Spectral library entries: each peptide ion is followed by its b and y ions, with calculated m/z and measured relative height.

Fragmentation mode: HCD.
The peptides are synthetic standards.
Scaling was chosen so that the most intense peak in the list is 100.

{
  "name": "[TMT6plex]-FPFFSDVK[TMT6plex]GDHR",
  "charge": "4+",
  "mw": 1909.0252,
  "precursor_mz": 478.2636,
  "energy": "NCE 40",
  "mz_array": [377.239, 312.178, 621.360, 175.119, 474.291, 571.809, 470.780, 421.246, 528.293, 645.344, 484.226, 768.428, 970.487, 314.189],
  "intensity_array": [100, 76, 45, 25, 14, 13, 8, 5, 5, 5, 3, 3, 2, 1],
  "ion": ["b1", "y2", "b3", "y1", "b2", "y8 2+", "y6 2+", "y5 2+", "y7 2+", "y9 2+", "y4", "b4", "b6", "y6 3+"]
}

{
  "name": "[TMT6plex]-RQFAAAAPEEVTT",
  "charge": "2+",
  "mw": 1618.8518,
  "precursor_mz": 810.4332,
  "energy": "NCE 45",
  "mz_array": [437.758, 473.277, 386.271, 874.510, 221.113, 803.473, 945.547, 120.066, 586.325, 732.435, 521.803, 1171.642, 661.398, 514.330, 650.846, 1300.685],
  "intensity_array": [100, 56, 37, 32, 26, 25, 22, 21, 16, 12, 11, 7, 6, 5, 3, 2],
  "ion": ["b6 2+", "b7 2+", "b1", "b6", "y2", "b5", "b7", "y1", "b9 2+", "b4", "b8 2+", "b9", "b3", "b2", "b10 2+", "b10"]
}

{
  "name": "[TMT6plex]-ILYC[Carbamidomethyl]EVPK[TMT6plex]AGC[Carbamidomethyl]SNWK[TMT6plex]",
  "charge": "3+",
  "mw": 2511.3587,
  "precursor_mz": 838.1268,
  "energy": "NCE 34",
  "mz_array": [753.419, 343.254, 456.338, 908.475, 1007.543, 376.276, 1085.563, 802.953, 731.431, 947.489, 619.402, 766.949, 1029.021, 980.482, 779.432, 1051.519, 562.355, 875.475, 867.474, 976.013, 763.430, 795.460, 1505.830, 676.398, 1069.052, 923.461],
  "intensity_array": [100, 57, 39, 39, 33, 32, 31, 29, 23, 22, 21, 21, 21, 20, 15, 14, 11, 11, 9, 9, 8, 8, 8, 6, 5, 4],
  "ion": ["y9 2+", "b1", "b2", "b5", "b6", "y1", "y14 2+", "y10 2+", "b8 2+", "y12 2+", "b3", "b9 2+", "y13 2+", "y6", "b4", "y7", "y2", "b11 2+", "y11 2+", "b13 2+", "y4", "b10 2+", "y9", "y3", "b14 2+", "y5"]
}

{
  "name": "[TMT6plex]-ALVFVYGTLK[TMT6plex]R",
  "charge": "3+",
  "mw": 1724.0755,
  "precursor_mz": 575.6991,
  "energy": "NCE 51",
  "mz_array": [414.291, 513.360, 301.207, 175.119, 660.428, 759.497, 803.530, 966.593, 1212.730, 1065.662, 922.560, 532.377, 645.461, 979.581, 1311.799, 483.800, 746.509],
  "intensity_array": [100, 84, 70, 43, 40, 12, 7, 7, 6, 5, 3, 2, 2, 2, 2, 1, 1],
  "ion": ["b2", "b3", "b1", "y1", "b4", "b5", "y5", "y6", "y8", "y7", "b6", "y2", "y3", "b7", "y9", "y6 2+", "y4"]
}

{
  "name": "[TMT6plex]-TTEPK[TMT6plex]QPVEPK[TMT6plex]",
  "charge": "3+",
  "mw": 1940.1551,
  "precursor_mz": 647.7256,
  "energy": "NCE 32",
  "mz_array": [572.342, 473.328, 690.934, 734.924, 798.492, 670.403, 561.308, 508.313, 805.980, 602.371, 331.218, 376.276, 620.869, 701.440, 755.456, 1143.677, 399.750, 432.266, 926.551],
  "intensity_array": [100, 71, 65, 62, 56, 35, 32, 21, 21, 18, 9, 6, 6, 6, 6, 6, 3, 3, 3],
  "ion": ["b6 2+", "y2", "y8 2+", "b9 2+", "y5", "b8 2+", "b3", "b5 2+", "y10 2+", "y3", "b1", "y1", "b7 2+", "y4", "y9 2+", "b6", "y5 2+", "b2", "y6"]
}